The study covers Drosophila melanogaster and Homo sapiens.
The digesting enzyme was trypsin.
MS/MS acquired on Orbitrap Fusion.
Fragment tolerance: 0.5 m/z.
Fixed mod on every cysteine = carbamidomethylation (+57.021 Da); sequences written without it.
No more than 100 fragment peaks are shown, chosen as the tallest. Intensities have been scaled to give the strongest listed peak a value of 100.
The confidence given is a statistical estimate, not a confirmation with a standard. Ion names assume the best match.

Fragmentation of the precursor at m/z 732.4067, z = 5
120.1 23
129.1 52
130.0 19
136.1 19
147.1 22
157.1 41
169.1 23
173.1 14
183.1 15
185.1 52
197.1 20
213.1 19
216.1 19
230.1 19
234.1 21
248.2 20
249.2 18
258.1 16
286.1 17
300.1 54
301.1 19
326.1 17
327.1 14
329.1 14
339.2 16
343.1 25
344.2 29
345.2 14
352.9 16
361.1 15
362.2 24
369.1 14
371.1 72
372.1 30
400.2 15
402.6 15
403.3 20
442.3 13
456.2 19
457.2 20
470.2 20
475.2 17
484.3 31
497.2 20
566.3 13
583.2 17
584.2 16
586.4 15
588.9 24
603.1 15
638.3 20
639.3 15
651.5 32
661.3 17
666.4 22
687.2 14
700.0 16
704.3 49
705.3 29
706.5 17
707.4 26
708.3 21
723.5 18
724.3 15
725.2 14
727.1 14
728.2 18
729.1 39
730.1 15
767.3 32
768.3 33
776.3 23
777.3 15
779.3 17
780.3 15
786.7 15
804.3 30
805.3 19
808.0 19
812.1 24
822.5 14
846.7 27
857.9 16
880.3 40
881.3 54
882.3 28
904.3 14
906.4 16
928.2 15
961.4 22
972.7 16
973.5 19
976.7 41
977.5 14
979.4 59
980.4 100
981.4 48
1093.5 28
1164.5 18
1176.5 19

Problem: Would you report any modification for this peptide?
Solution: No, there is none to report.

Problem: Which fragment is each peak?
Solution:
mz,ion
147.1,y(1) +K
248.2,y(2) +T
361.1,y(3) +L
704.3,y(6) +PVF
980.4,y(8) +YL
1176.5,y(10) +PV
928.2,y(16)^2
976.7,y(17)^2 +P
651.5,y(17)^3
230.1,b(2) +QT
129.1,y(1)-H2O
213.1,b(2)-NH3
729.1,parent-H2O^5
120.1,F immonium
136.1,Y immonium
705.3,y(6)+i
981.4,y(8)+i

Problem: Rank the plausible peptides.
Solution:
1. QTAITNLIEHPTQMKPPNEPLKPVYLPVFLTK - 0.98

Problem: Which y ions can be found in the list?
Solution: y1, y2, y3, y6, y8, y10, y16 and y17.

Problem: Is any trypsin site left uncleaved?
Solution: Count: 0.

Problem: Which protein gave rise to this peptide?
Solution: Precursor RNA processing 3, isoform A (Prp3, Q9VW52, Drosophila melanogaster), residues 331 to 362.

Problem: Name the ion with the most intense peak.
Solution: The ion y(8) accounts for m/z 980.4: the last 8 residues (YLPVFLTK), charge 1+.